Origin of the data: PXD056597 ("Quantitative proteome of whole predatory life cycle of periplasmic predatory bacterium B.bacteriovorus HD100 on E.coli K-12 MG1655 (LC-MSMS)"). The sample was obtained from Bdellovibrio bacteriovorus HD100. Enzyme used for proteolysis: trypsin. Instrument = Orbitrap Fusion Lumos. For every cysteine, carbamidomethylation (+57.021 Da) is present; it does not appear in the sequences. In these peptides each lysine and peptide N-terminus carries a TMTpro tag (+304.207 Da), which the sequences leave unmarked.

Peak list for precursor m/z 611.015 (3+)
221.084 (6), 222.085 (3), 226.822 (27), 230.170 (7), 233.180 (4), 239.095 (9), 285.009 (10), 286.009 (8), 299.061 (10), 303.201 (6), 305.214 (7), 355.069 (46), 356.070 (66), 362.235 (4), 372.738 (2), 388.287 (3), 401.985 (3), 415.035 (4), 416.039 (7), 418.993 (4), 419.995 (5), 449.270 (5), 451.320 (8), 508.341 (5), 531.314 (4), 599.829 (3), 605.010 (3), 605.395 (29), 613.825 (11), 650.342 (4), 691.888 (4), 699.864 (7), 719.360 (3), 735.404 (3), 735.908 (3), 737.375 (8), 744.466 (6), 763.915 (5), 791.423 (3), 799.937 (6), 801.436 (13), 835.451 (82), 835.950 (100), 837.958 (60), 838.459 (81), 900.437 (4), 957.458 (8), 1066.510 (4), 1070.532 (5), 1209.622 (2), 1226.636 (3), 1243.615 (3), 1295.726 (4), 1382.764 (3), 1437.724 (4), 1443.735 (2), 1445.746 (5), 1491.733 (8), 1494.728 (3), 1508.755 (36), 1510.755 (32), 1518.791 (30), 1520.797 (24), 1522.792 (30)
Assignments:
m/z 605.395: y3
m/z 613.825: b10++
m/z 451.320: y1
m/z 737.375: b6
m/z 957.458: b8
m/z 305.214: whole tag
m/z 744.466: y4-NH3
m/z 303.201: y3++
m/z 508.341: y2
m/z 449.270: b2
m/z 1070.532: b9
m/z 900.437: b7
m/z 691.888: y11++
m/z 1295.726: y10
m/z 362.235: b1
m/z 650.342: b5
m/z 1382.764: y11
m/z 735.908: y12++ isotope
m/z 605.010: p-H2O+++
m/z 735.404: y12++
m/z 1226.636: b10
m/z 719.360: b6-H2O
m/z 1209.622: b10-NH3
m/z 372.738: y4-NH3++
Peptide call: GSSGGSYGLRPGK, probability 90%
Share of listed intensity explained: 16%; Bonds covered: 11 of 12; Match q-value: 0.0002